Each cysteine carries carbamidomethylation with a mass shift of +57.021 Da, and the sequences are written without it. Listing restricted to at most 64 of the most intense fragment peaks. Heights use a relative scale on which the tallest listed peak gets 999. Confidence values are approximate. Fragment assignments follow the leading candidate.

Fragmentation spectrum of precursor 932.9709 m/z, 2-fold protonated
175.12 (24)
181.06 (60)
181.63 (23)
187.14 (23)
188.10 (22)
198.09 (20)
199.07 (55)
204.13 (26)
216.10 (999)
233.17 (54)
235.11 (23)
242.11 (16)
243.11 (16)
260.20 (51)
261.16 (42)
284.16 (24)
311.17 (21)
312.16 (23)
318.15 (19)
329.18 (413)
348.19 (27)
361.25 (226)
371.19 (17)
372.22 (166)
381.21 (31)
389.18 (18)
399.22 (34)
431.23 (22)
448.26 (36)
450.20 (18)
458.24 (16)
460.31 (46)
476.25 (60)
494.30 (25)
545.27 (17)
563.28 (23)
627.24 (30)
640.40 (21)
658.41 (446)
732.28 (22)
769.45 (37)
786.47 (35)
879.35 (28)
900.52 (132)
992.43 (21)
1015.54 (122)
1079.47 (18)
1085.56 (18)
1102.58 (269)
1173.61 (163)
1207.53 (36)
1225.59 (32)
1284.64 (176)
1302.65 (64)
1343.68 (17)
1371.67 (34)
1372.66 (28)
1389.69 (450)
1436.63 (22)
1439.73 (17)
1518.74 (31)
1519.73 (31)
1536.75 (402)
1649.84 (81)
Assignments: a2 = 188.10 | b2-H2O = 198.09 | b2-NH3 = 199.07 | b2 = 216.10 | int IF-CO = 233.17 | int FS = 235.11 | int NQ = 243.11 | y2 = 260.20 | int IF = 261.16 | b3-H2O = 311.17 | b3-NH3 = 312.16 | b3 = 329.18 | int IFS = 348.19 | y3 = 361.25 | int PTVT = 399.22 | a4 = 448.26 | b4-H2O = 458.24 | y4 = 460.31 | b4 = 476.25 | b5-H2O = 545.27 | b5 = 563.28 | y6-H2O = 640.40 | y6 = 658.41 | y7-NH3 = 769.45 | y7 = 786.47 | y8 = 900.52 | y9 = 1015.54 | b10 = 1079.47 | y10 = 1102.58 | y11 = 1173.61 | b11 = 1207.53 | y12-H2O = 1284.64 | y12 = 1302.65 | y13-H2O = 1371.67 | y13-NH3 = 1372.66 | y13 = 1389.69 | y14-H2O = 1518.74 | y14-NH3 = 1519.73 | y14 = 1536.75 | y15 = 1649.84
Matches:
  SQIFST[Formyl]ASDNQPTVTIK, 90%
PTMs: formylation on T6
Chemical formula: C80H129N21O30
Calculated mass: 1863.9214 Da
Mass error: +3.1 ppm
Bond coverage: 13 of 16
Precursor neutral mass: 1863.927 Da
Residues whose order the peaks leave open: S1-Q2, P12-T13, I16-K17

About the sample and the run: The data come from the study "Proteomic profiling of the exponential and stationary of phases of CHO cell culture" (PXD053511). Organism: Cricetulus griseus. The sample: strain: CHO-K1GS (non-antibody producing); material: cell pellet; medium: CD FortiCHO with 4 mM L-glutamine; treatment: cycloheximide before harvest; dose: 100 µg/ml for 5 min; time: 96 h (exponential phase). Proteolytic enzyme: trypsin. Tandem mass spectra were obtained on Orbitrap Eclipse by means of HCD fragmentation.